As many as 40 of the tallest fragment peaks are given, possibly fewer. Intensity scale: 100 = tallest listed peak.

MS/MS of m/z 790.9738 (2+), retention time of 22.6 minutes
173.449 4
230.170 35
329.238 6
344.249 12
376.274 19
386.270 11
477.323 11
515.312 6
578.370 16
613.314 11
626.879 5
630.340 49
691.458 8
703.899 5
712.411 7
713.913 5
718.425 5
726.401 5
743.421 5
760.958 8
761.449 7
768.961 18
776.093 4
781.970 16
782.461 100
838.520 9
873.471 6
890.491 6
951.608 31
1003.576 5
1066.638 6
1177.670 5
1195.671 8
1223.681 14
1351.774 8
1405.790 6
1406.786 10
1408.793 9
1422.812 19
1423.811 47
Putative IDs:
1. (tmt)-REDLFITTK(tmt) (confidence 0.99)
Bonds covered: 8 of 8 | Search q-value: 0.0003 | Observed mass: 1579.933 Da
Ion assignments:
intact tag	230.170
y1+	376.274
b1+	386.270
y2+	477.323
b2+	515.312
y3+	578.370
b3-NH3+	613.314
b3+	630.340
y4+	691.458
b4-NH3+	726.401
b4+	743.421
prec-H2O++	781.970
prec-NH3++	782.461
y5+	838.520
b5-NH3+	873.471
b5+	890.491
y6+	951.608
b6+	1003.576
y7+	1066.638
y8-H2O+	1177.670
y8+	1195.671

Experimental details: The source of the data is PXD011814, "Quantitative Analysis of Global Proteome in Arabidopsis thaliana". Sample origin: Arabidopsis thaliana. Quantitative proteomics of Arabidopsis thaliana seedlings comparing the gr1 mutant with wild type. Samples were TMT 6-plex labelled, pooled and fractionated by high pH reverse-phase HPLC, so each run is one fraction of the mixed sample. Sample conditions: material: seedling. Peptides were produced with trypsin as the protease. The measurements used Q Exactive as the mass spectrometer and HCD for fragmentation.